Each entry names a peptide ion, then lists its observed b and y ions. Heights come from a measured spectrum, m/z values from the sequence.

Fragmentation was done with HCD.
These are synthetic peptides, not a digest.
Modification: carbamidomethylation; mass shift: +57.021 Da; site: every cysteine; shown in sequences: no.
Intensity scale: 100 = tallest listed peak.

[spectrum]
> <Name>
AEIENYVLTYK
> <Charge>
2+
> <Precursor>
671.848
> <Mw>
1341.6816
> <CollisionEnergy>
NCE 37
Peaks
147.113:24 "y1"
201.087:100 "b2"
310.176:39 "y2"
314.171:9 "b3"
411.224:51 "y3"
524.308:39 "y4"
557.257:1 "b5"
623.376:16 "y5"
786.440:8 "y6"
819.388:1 "b7"
900.483:12 "y7"
1029.525:11 "y8"
1142.609:4 "y9"

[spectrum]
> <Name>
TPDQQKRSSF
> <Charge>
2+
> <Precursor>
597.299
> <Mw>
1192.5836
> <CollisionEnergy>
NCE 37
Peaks
166.086:12 "y1"
199.108:18 "b2"
314.135:12 "b3"
496.251:18 "y4"
498.249:34 "y8^2+"
546.775:100 "y9^2+"
624.346:36 "y5"
752.405:41 "y6"
880.464:41 "y7"
995.490:77 "y8"
1092.543:12 "y9"

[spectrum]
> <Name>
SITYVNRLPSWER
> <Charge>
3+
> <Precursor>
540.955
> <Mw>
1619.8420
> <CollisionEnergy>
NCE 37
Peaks
175.119:31 "y1"
201.123:23 "b2"
302.171:4 "b3"
304.162:2 "y2"
337.666:1 "y5^2+"
490.241:3 "y3"
529.281:11 "y8^2+"
577.273:5 "y4"
578.815:31 "y9^2+"
660.346:31 "y10^2+"
674.326:33 "y5"
710.870:100 "y11^2+"
767.412:1 "y12^2+"
787.410:11 "y6"
834.447:1 "b7"
943.511:1 "y7"

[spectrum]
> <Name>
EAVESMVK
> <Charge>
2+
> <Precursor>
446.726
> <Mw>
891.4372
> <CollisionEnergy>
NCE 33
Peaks
147.113:42 "y1"
201.087:17 "b2"
246.181:41 "y2"
300.155:2 "b3"
346.686:3 "y6^2+"
377.222:15 "y3"
464.254:75 "y4"
593.296:100 "y5"
692.365:40 "y6"
763.402:9 "y7"

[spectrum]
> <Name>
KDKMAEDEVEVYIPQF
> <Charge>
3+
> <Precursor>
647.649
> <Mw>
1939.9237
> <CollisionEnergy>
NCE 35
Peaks
166.086:53 "y1"
244.129:8 "b2"
294.145:21 "y2"
372.224:5 "b3"
391.198:100 "y3"
409.689:3 "b7^2+"
474.211:8 "b8^2+"
503.265:7 "b4"
504.282:2 "y4"
523.745:14 "b9^2+"
574.302:9 "b5"
588.266:38 "b10^2+"
637.800:26 "b11^2+"
703.344:8 "b6"
719.332:7 "b12^2+"
775.874:2 "b13^2+"
818.371:9 "b7"
947.414:12 "b8"
1046.482:11 "b9"
1175.525:18 "b10"
1274.593:16 "b11"
1437.657:6 "b12"
1438.674:3 "y12"

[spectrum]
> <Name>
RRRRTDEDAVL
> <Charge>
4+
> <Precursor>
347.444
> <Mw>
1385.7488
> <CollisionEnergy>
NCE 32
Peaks
132.102:46 "y1"
281.167:14 "b6^3+"
324.181:12 "b7^3+"
362.523:100 "b8^3+"
386.203:15 "b9^3+"
421.247:10 "b6^2+"
485.768:10 "b7^2+"
543.282:24 "b8^2+"
578.800:9 "b9^2+"

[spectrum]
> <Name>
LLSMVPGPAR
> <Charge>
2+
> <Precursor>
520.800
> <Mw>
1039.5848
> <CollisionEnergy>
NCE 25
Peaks
175.119:1 "y1"
227.175:19 "b2"
249.145:2 "y5^2+"
298.679:1 "y6^2+"
314.207:8 "b3"
343.209:1 "y3"
400.230:2 "y4"
407.716:1 "y8^2+"
445.248:5 "b4"
464.258:1 "y9^2+"
497.283:100 "y5"
544.316:10 "b5"
596.352:12 "y6"
727.392:8 "y7"
814.424:66 "y8"
927.508:3 "y9"